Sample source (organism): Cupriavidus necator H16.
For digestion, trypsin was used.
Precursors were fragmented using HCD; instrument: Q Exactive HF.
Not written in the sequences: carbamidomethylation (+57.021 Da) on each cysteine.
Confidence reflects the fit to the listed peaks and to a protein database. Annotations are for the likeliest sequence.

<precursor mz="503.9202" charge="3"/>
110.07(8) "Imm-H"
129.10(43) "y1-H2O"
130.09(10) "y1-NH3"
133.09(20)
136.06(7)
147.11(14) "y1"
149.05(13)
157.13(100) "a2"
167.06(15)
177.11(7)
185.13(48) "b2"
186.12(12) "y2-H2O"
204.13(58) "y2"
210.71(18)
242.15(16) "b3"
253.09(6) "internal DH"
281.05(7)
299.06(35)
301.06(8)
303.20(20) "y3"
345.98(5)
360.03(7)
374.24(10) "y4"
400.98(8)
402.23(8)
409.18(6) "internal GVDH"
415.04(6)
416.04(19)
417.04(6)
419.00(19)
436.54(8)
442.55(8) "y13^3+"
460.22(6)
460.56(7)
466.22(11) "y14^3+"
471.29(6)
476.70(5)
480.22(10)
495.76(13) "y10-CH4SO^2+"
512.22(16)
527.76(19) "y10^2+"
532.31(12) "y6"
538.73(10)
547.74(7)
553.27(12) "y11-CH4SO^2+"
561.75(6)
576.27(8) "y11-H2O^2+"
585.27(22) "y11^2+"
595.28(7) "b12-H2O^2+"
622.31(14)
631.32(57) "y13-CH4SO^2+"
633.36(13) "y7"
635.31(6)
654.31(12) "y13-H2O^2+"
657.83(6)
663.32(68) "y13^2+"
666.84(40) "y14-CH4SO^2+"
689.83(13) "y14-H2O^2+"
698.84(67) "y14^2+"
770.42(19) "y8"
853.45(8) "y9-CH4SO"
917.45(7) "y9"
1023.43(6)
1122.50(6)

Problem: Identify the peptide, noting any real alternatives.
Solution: LAGVDHM[+15.9949]HTGTAVGK, 99%